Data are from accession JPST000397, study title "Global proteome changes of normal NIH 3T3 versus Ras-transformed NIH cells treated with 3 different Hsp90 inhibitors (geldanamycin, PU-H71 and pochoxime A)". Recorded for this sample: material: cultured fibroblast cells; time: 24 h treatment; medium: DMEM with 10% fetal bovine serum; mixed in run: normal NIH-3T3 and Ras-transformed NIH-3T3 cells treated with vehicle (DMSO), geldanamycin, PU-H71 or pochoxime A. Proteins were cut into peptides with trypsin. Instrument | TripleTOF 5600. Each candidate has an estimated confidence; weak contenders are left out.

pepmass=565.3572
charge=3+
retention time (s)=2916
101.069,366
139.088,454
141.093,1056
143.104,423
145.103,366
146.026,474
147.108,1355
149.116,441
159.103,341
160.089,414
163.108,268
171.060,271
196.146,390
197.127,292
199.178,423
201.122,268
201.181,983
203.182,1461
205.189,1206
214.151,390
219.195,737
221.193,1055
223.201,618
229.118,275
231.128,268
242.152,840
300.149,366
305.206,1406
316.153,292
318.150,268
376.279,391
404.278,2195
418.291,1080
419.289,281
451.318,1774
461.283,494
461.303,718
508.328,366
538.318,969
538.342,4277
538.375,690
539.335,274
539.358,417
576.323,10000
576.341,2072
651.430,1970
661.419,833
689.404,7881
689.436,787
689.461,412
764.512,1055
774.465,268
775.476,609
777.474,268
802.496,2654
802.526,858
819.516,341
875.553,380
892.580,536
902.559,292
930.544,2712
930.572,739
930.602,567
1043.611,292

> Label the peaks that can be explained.
451.318  y1
538.342  y2
651.430  y3
764.512  y4
892.580  y5
404.278  b1
461.303  b2
576.323  b3
689.404  b4
802.496  b5
930.544  b6
875.553  y5-NH3
376.279  a1
661.419  a4
902.559  a6
201.122  internal-IS
229.118  internal-DI
101.069  imm. Q

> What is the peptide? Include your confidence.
{"(itraq8)-VGDIIQIISK(itraq8)": 0.99}